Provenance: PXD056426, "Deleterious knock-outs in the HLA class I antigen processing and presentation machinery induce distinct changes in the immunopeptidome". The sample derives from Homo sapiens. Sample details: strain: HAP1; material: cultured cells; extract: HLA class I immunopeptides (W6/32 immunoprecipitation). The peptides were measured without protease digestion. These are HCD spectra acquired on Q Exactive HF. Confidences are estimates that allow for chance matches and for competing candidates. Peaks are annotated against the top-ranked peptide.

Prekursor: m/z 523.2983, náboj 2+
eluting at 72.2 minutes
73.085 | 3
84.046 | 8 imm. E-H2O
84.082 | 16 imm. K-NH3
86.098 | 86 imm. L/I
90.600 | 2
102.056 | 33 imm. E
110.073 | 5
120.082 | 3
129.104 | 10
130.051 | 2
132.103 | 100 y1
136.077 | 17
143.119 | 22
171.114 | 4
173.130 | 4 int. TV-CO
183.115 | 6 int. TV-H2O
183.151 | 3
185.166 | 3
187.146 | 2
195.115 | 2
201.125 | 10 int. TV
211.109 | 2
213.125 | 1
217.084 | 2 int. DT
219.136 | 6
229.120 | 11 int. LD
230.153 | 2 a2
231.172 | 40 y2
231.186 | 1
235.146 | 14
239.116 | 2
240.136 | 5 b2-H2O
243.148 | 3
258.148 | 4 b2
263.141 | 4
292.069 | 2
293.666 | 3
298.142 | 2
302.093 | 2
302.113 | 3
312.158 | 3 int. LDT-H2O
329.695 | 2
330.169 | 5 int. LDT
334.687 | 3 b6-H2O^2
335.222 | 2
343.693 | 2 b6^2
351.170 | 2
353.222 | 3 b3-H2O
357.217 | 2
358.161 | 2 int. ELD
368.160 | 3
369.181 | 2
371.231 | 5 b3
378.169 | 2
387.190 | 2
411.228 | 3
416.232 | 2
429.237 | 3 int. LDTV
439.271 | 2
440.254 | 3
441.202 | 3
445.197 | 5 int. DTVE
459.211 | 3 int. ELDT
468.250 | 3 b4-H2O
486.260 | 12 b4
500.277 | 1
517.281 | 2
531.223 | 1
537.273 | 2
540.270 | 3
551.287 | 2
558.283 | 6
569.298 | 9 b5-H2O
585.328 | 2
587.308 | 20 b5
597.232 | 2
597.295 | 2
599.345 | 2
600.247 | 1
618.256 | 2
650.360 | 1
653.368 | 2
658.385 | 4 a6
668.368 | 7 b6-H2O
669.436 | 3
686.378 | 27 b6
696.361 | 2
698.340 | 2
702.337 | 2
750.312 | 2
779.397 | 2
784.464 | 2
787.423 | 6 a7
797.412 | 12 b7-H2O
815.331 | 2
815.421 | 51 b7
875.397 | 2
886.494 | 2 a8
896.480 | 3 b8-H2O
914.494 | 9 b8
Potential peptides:
#1 KELDTVEVL (99%)
PTMs: none
Calculated monoisotopic mass: 1044.5703 Da
Explained intensity: 72%
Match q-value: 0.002